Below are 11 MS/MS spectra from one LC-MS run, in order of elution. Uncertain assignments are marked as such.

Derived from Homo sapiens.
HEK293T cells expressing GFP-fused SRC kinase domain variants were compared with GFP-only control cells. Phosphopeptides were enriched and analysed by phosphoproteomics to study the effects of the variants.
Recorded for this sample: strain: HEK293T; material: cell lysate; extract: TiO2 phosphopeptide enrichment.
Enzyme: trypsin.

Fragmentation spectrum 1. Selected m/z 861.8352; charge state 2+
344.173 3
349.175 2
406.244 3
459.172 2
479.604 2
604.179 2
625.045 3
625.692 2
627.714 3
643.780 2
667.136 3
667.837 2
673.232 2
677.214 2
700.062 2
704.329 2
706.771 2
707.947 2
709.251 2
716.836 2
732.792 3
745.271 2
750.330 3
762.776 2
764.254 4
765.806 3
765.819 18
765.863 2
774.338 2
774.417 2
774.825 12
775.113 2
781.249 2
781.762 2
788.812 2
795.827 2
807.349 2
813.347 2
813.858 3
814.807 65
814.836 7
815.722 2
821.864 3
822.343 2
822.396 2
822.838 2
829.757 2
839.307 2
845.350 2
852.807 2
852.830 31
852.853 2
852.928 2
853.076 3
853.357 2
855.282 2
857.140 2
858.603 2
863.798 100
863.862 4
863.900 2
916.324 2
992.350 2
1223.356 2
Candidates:
  EEREY[Phospho]EQDQSSSR	55%
Peak identities:
807.349	y7
732.792	y11^2+
916.324	b6
788.812	y12-NH3^2+
852.830	p-H2O^2+

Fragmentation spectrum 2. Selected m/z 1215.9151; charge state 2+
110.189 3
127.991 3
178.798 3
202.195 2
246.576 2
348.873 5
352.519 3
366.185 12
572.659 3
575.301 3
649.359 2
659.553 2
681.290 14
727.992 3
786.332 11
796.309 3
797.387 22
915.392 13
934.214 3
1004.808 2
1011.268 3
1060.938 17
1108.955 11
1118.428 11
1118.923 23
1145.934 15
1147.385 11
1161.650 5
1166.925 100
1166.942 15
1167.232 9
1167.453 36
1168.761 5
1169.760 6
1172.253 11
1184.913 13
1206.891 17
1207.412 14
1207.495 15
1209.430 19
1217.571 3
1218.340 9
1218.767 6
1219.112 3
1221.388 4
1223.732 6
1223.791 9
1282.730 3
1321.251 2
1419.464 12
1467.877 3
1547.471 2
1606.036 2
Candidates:
  RSGPTDDGEEEM[Oxidation]EEDT[Phospho]VT[Phospho]NGS	25%
  RSGPTDDGEEEM[Oxidation]EEDT[Phospho]VTNGS[Phospho]	20%
  RSGPTDDGEEEM[Oxidation]EEDTVT[Phospho]NGS[Phospho]	10%
Too few site-determining ions to place the modification firmly.
Peak identities under the best match:
786.332	b8
915.392	b9
1166.925	p-H3PO4^2+
1206.891	p-H2O^2+
1207.412	p-NH3^2+

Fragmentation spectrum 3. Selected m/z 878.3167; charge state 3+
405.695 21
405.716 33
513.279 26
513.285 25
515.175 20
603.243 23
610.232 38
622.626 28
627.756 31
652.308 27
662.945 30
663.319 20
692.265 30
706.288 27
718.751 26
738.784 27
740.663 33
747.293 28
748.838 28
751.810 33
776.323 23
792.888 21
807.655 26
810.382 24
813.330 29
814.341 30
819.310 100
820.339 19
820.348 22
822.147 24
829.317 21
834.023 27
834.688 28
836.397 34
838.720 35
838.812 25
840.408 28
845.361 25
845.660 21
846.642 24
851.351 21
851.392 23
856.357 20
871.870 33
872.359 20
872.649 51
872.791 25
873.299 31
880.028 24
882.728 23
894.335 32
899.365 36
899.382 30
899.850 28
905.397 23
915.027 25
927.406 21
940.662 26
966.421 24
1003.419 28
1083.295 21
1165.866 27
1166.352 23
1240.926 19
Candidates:
  RQIDS[Phospho]S[Phospho]EEDDDEEDYDNDKR	60%
Peak identities:
810.382	y6
405.695	y6^2+
829.317	y13^2+
513.279	b4
1165.866	b18^2+
845.660	p-H3PO4^3+
872.649	p-NH3^3+

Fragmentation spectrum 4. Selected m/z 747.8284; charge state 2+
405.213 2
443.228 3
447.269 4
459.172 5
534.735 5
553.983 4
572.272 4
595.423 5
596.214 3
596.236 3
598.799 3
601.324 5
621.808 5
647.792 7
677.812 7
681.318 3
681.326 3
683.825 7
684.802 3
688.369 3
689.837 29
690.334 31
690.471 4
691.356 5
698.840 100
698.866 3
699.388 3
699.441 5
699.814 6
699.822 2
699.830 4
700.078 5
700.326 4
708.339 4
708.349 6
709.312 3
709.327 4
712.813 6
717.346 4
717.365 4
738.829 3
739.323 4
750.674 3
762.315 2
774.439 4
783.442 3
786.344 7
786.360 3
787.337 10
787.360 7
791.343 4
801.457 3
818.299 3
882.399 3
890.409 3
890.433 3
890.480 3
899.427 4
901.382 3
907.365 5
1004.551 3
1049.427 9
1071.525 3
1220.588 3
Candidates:
  AEEEHLSSS[Phospho]GGLAK	35%
  AEEEHLSS[Phospho]SGGLAK	30%
  AEEEHLS[Phospho]SSGGLAK	25%
Too few site-determining ions to place the modification firmly.
Species: Homo sapiens
Peak identities under the best match:
786.344	y8
899.427	y9
647.792	y12^2+
459.172	b4
596.236	b5
709.312	b6
601.324	y7-H3PO4
688.369	y8-H3PO4
801.457	y9-H3PO4
882.399	y9-NH3
598.799	y12-H3PO4^2+
681.326	a6
698.840	p-H3PO4^2+
738.829	p-H2O^2+
739.323	p-NH3^2+

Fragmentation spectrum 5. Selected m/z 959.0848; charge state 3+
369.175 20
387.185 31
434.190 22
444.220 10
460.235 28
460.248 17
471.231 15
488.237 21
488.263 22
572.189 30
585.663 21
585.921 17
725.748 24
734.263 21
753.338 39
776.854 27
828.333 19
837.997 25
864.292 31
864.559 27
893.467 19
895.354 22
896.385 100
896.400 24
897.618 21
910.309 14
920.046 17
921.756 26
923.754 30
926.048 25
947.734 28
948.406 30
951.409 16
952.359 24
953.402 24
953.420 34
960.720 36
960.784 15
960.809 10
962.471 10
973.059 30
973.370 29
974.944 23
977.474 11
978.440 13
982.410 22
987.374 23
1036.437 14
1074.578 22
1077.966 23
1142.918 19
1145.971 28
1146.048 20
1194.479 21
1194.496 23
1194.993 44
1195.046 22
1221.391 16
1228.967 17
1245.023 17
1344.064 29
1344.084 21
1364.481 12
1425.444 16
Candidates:
  TSPTTPEASATNSPC[Carbamidomethyl]TS[Phospho]KPAT[Phospho]PAPSEK	15%
  TSPTTPEASATNS[Phospho]PC[Carbamidomethyl]TS[Phospho]KPATPAPSEK	15%
  TSPTTPEASATNS[Phospho]PC[Carbamidomethyl]TSKPAT[Phospho]PAPSEK	10%
Too few site-determining ions to place the modification firmly.
Peak identities under the best match:
460.235	y4
1145.971	y21^2+
1194.496	y22^2+
1245.023	y23^2+
1344.064	y25^2+
896.385	y25^3+
387.185	b4
488.237	b5
953.420	y18-H3PO4^2+
369.175	b4-H2O
953.402	p-NH3^3+
1194.993	y22^2+ iso1

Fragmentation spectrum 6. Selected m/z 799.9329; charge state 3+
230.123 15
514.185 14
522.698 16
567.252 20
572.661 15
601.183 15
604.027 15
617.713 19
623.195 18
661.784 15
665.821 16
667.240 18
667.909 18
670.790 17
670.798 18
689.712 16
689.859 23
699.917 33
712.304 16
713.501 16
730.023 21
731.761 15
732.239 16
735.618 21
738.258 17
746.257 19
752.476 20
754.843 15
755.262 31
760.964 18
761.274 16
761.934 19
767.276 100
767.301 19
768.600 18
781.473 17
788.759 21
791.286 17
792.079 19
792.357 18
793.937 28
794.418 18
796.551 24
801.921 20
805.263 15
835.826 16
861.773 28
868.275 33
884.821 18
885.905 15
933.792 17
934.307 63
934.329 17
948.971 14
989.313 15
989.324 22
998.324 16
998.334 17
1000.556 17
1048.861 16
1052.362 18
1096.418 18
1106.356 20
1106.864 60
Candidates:
  GEDTEMQNDSFHS[Phospho]DS[Phospho]HMDR	85%
  GEDTEMQNDS[Phospho]FHS[Phospho]DSHMDR	10%
Too few site-determining ions to place the modification firmly.
Matched intensity: 26%
Species: Homo sapiens
Peak identities under the best match:
572.661	y8^2+
689.712	y10^2+
868.275	y13^2+
933.792	y14^2+
998.324	y15^2+
1048.861	y16^2+
1106.356	y17^2+
791.286	b7
989.313	b16^2+
755.262	y12-H3PO4^2+
884.821	y14-H3PO4^2+
514.185	b5-H2O
767.276	p-H3PO4^3+
793.937	p-H2O^3+

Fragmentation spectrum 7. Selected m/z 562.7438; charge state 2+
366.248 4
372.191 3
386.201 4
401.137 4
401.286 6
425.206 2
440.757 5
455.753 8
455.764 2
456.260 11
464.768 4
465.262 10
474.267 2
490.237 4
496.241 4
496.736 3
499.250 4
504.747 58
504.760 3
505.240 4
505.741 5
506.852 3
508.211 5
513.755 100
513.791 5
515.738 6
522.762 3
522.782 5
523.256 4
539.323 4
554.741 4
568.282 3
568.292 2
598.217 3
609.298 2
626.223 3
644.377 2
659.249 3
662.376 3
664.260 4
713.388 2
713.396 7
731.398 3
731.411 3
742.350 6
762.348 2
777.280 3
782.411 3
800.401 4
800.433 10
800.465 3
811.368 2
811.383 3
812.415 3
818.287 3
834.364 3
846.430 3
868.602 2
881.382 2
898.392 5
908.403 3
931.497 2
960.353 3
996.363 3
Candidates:
  KS[Phospho]SSSS[Phospho]LLR	65%
  KSS[Phospho]SSS[Phospho]LLR	20%
  KS[Phospho]SSS[Phospho]SLLR	5%
Too few site-determining ions to place the modification firmly.
Species: Homo sapiens
Peak identities under the best match:
401.286	y3
568.282	y4
742.350	y6
996.363	y8
644.377	y6-H3PO4
731.398	y7-H3PO4
811.368	y7-H2O
898.392	y8-H3PO4
372.191	b4-H3PO4
626.223	b6-H3PO4
513.755	p-H3PO4^2+

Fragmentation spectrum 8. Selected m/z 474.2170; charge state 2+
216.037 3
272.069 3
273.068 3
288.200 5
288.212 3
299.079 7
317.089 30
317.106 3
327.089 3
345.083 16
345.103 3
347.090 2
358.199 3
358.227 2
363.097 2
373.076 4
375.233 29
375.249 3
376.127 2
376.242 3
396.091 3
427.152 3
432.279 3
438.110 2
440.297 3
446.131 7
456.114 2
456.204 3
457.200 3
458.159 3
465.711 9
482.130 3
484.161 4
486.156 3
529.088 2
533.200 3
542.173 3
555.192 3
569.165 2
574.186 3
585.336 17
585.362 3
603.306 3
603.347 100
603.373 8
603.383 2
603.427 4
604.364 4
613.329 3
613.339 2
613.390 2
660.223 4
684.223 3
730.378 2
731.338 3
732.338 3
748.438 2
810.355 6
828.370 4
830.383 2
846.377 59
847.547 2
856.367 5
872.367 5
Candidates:
  TY[Phospho]EVSLR	90%
Matched intensity: 65%
Species: Homo sapiens
Peak identities:
288.200	y2
375.233	y3
603.347	y5
846.377	y6
345.083	b2
660.223	b5
585.336	y5-H2O
828.370	y6-H2O
456.114	b3-H2O
555.192	b4-H2O
317.089	a2
446.131	a3
465.711	p-NH3^2+
373.076	int. Y[Phospho]E

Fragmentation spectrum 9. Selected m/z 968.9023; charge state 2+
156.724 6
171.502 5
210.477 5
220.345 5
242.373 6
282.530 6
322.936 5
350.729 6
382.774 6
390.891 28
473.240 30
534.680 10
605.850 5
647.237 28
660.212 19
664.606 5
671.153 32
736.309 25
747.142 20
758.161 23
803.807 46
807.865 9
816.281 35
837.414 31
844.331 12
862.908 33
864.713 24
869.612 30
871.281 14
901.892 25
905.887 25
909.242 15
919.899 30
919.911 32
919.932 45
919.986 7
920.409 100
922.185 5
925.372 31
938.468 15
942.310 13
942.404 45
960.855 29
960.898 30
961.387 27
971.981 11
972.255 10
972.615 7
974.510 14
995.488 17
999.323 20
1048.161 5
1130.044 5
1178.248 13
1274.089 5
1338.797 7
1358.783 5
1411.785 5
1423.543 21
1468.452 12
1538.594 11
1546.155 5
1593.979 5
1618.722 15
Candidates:
  S[Phospho]HS[Phospho]QASLAGPGPVDPSNR	40%
  S[Phospho]HSQAS[Phospho]LAGPGPVDPSNR	35%
  SHS[Phospho]QAS[Phospho]LAGPGPVDPSNR	10%
Too few site-determining ions to place the modification firmly.
Species: Homo sapiens
Peak identities under the best match:
473.240	y4
938.468	y9
995.488	y10
671.153	b5
871.281	b7
942.310	b8
999.323	b9
807.865	y16-H2O^2+
660.212	b6-H3PO4
844.331	b8-H3PO4
919.911	p-H3PO4^2+

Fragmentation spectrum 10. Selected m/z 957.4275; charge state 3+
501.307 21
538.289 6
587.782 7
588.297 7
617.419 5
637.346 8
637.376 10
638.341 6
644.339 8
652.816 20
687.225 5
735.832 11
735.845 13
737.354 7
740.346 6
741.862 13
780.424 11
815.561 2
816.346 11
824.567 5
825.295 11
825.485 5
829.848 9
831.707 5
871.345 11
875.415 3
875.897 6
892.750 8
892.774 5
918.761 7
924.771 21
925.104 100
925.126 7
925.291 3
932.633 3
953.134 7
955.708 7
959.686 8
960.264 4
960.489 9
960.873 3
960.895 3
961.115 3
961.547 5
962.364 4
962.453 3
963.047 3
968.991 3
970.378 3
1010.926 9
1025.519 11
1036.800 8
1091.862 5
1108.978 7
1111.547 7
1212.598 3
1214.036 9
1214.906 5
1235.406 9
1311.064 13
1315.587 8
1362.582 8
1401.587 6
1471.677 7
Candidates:
  HIKEEPLS[Phospho]EEEPC[Carbamidomethyl]TSTAIAS[Phospho]PEKK	85%
Matched intensity: 13%
Species: Homo sapiens
Peak identities:
501.307	y4
1111.547	y10
1212.598	y11
829.848	b13^2+
1362.582	b23^2+
825.485	y8-H3PO4
924.771	p-H3PO4^3+

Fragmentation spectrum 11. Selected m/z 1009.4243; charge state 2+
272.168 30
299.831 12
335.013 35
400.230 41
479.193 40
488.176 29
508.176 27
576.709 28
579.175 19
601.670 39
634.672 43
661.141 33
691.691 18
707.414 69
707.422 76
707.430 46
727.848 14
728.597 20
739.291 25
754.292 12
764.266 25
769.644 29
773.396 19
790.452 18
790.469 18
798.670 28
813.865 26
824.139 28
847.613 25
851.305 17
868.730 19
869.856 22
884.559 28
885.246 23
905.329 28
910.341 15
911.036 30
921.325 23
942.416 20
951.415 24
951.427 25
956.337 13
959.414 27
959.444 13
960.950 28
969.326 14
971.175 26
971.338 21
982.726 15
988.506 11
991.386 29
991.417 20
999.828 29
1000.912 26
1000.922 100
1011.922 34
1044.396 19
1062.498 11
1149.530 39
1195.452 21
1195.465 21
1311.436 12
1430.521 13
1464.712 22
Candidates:
  EDFDSTSSSSST[Phospho]PPLQPR	70%
  EDFDSTSSSSS[Phospho]TPPLQPR	10%
  EDFDSTSSSS[Phospho]STPPLQPR	5%
Too few site-determining ions to place the modification firmly.
Species: Homo sapiens
Peak identities under the best match:
272.168	y2
400.230	y3
707.422	y6
1062.498	y9
1149.530	y10
813.865	y15^2+
956.337	b9
1311.436	b12
790.452	y7-H3PO4
764.266	b7-H2O
851.305	b8-H2O
1000.912	p-NH3^2+